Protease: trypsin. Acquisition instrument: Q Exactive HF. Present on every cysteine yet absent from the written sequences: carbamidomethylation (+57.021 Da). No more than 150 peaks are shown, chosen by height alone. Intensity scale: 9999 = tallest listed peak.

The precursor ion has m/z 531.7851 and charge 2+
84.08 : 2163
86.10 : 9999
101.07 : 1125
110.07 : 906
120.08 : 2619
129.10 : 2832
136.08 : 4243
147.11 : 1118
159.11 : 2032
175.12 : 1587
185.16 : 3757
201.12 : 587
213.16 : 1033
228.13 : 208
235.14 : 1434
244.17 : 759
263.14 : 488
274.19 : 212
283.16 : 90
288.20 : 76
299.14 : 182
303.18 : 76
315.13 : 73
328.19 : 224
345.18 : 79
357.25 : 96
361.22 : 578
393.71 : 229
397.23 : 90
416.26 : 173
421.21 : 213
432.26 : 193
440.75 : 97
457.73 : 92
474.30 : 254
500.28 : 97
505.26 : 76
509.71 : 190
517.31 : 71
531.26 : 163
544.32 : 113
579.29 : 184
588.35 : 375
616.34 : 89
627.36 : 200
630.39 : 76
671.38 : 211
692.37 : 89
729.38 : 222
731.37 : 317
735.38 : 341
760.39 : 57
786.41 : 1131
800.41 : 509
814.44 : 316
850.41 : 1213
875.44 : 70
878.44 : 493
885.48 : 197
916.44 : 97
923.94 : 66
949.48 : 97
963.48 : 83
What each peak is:
m/z 86.10: imm(L/I)
m/z 185.16: a2
m/z 175.12: y1
m/z 850.41: y7
m/z 786.41: y7-CH4SO
m/z 213.16: b2
m/z 201.12: internal LS
m/z 361.22: y3
m/z 588.35: y5
m/z 735.38: y6
m/z 474.30: y4
m/z 328.19: b3
m/z 274.19: y2
m/z 671.38: y6-CH4SO
m/z 228.13: internal NL
m/z 885.48: y8-CH4SO
m/z 949.48: y8
Candidate peptides:
1. LVDM[+15.9949]NLSVR 99%
Monoisotopic mass: 1061.5539 Da
Error: +1.6 ppm
Share of listed intensity explained: 47%
Backbone bonds with an ion: 8 of 8
Residues the ladder does not order: none